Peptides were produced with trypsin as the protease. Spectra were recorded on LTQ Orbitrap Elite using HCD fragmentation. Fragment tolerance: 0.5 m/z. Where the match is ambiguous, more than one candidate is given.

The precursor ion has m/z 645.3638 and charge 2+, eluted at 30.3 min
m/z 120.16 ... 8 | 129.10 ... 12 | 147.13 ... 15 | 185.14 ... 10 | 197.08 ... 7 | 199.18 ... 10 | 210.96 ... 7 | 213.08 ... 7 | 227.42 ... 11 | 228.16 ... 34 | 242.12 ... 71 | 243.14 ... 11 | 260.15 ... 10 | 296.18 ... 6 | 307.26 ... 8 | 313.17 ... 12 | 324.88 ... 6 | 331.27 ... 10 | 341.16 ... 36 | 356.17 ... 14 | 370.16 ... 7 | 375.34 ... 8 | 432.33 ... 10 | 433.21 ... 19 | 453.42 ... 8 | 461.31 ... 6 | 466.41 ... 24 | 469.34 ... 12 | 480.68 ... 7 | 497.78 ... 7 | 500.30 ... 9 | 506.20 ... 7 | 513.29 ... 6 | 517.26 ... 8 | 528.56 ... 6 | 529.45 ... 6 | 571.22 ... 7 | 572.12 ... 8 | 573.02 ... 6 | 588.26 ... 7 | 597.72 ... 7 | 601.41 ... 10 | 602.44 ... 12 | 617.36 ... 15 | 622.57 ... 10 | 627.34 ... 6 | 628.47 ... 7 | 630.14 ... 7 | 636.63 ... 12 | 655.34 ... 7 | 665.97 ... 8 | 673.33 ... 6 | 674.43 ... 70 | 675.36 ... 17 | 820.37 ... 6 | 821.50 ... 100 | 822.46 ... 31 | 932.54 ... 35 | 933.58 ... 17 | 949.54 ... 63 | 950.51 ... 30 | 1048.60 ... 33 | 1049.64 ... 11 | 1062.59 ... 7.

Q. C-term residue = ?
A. Lysine, K.

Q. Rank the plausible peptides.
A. GAIVQFGGQTAIK
Match confidence: 99%

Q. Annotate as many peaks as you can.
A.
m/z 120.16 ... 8 imm. F | 129.10 ... 12 b2 | 147.13 ... 15 y1 | 185.14 ... 10 ? | 197.08 ... 7 ? | 199.18 ... 10 ? | 210.96 ... 7 ? | 213.08 ... 7 ? | 227.42 ... 11 ? | 228.16 ... 34 ? | 242.12 ... 71 b3 | 243.14 ... 11 ? | 260.15 ... 10 y2 | 296.18 ... 6 ? | 307.26 ... 8 ? | 313.17 ... 12 a4 or y3-H2O | 324.88 ... 6 ? | 331.27 ... 10 y3 | 341.16 ... 36 b4 | 356.17 ... 14 ? | 370.16 ... 7 ? | 375.34 ... 8 ? | 432.33 ... 10 y4 | 433.21 ... 19 ? | 453.42 ... 8 ? | 461.31 ... 6 ? | 466.41 ... 24 y9-H2O 2+ | 469.34 ... 12 b5 | 480.68 ... 7 ? | 497.78 ... 7 ? | 500.30 ... 9 ? | 506.20 ... 7 ? | 513.29 ... 6 ? | 517.26 ... 8 ? | 528.56 ... 6 ? | 529.45 ... 6 ? | 571.22 ... 7 ? | 572.12 ... 8 ? | 573.02 ... 6 ? | 588.26 ... 7 ? | 597.72 ... 7 ? | 601.41 ... 10 ? | 602.44 ... 12 ? | 617.36 ... 15 y6 | 622.57 ... 10 ? | 627.34 ... 6 ? | 628.47 ... 7 ? | 630.14 ... 7 ? | 636.63 ... 12 parent-H2O 2+ | 655.34 ... 7 b7-H2O | 665.97 ... 8 ? | 673.33 ... 6 b7 | 674.43 ... 70 y7 | 675.36 ... 17 y7 13C | 820.37 ... 6 ? | 821.50 ... 100 y8 | 822.46 ... 31 y8 13C | 932.54 ... 35 y9-NH3 | 933.58 ... 17 y9-NH3 13C | 949.54 ... 63 y9 | 950.51 ... 30 y9 13C | 1048.60 ... 33 y10 | 1049.64 ... 11 y10 13C | 1062.59 ... 7 ?.